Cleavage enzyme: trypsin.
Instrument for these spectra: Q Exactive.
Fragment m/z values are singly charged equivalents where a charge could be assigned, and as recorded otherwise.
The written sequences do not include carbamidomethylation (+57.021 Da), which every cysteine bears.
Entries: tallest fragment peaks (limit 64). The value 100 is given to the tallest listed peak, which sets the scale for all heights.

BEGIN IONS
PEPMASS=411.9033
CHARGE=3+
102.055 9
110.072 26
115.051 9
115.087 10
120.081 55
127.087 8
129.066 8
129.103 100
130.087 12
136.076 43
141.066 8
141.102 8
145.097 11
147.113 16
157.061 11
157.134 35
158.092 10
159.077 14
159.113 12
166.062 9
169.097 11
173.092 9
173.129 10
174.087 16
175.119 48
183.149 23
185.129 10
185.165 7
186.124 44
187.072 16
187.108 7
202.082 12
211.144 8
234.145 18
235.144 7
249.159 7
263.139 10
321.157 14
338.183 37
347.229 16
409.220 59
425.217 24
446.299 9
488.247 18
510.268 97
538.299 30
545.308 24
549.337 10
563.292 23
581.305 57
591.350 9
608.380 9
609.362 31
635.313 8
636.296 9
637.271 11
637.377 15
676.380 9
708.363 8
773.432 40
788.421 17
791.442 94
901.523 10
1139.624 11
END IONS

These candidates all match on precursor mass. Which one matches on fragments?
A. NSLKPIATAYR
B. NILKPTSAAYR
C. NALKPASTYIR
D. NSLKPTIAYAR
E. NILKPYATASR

The answer is A. For the b and y ions, the match counts are 7 for A, 3 for B, 1 for C, 4 for D and 2 for E.

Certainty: secure, 99%
Identified fragments:
imm. Y 136.076
AT-CO internal 145.097
IA-CO internal 157.134
y1-NH3 158.092
AT internal 173.092
a2 174.087
y1 175.119
PI-CO internal 183.149
IA internal 185.129
b2 202.082
PI internal 211.144
y2-NH3 321.157
y2 338.183
y3 409.220
y4 510.268
y5-H2O 563.292
y5 581.305
y6-H2O 676.380
y7-H2O 773.432
y7 791.442
y8-H2O 901.523